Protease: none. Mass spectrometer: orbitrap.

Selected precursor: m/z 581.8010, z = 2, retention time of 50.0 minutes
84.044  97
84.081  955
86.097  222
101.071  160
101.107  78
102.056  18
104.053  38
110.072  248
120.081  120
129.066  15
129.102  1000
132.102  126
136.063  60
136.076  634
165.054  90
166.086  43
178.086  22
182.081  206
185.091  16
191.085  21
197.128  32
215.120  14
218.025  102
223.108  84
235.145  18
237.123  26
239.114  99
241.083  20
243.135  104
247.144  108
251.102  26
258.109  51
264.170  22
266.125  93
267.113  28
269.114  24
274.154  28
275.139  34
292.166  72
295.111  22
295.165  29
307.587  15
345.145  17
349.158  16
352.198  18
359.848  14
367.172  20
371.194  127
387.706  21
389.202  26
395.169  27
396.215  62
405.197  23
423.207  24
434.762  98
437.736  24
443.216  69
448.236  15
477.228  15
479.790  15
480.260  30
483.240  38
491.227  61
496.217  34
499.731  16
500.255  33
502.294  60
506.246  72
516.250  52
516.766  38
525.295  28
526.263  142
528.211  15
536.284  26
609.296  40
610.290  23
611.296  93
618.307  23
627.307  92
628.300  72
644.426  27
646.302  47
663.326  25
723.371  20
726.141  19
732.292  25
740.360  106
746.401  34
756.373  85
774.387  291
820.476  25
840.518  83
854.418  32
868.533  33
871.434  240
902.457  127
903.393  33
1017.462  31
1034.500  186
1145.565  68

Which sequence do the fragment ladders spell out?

The precursor ion (m/z 581.8010, charge 2+) has a neutral mass of 1161.587 Da.

y ions read from the C-terminal end; the starting point is water plus a proton (19.018):
y1 132.102: +113.084 = L/I
y3 389.202: +257.100 = tentatively A + W, or E + Q, order unknown
y4 526.263: +137.061 = H
y5 627.307: +101.044 = T
y7 871.434: +244.127 = tentatively F + P, or L/I + M, order unknown
y8 1034.500: +163.066 = Y
From the last y ion to the intact peptide (MH+): 128.09 = K

b ions in order from the N-terminus, measured from a proton (1.007):
b2 292.166: +291.159 = tentatively K + Y, order unknown
b3 423.207: +131.041 = M
b4 536.284: +113.077 = L/I
b6 774.387: +238.103 = tentatively H + T, order unknown
b7 902.457: +128.070 = Q
Between the last b ion and the whole peptide (MH+ - H2O): 242.13 = tentatively E + L/I, or K + N, order unknown

The complement of y 132.102 lies 129.04 from b 902.457: E

The matched sequence, KYMLTHQEL, has a theoretical mass of 1161.585 Da. The steps do not tell L from I, so the letters chosen there are not shown by the ladders.

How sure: 0.99
Fragment assignments: 84.044 is imm. E-H2O | 84.081 is imm. K-NH3 | 86.097 is imm. L/I | 101.071 is imm. Q | 101.107 is a1+ | 102.056 is imm. E | 104.053 is imm. M | 110.072 is imm. H | 132.102 is y1+ | 136.076 is imm. Y | 243.135 is y2-H2O+ | 264.170 is a2+ | 274.154 is b2-H2O+ | 275.139 is b2-NH3+ | 292.166 is b2+ | 352.198 is int LTH | 367.172 is int THQ | 371.194 is y3-H2O+ | 387.706 is b6++ | 389.202 is y3+ | 395.169 is int HQE | 405.197 is b3-H2O+ | 423.207 is b3+ | 443.216 is b7-NH3++ | 483.240 is int MLTH | 496.217 is int THQE | 516.250 is b8++ | 526.263 is y4+ | 536.284 is b4+ | 609.296 is y5-H2O+ | 610.290 is y5-NH3+ | 627.307 is y5+ | 723.371 is y6-NH3+ | 746.401 is a6+ | 756.373 is b6-H2O+ | 774.387 is b6+ | 854.418 is y7-NH3+ | 871.434 is y7+ | 902.457 is b7+ | 1017.462 is y8-NH3+ | 1034.500 is y8+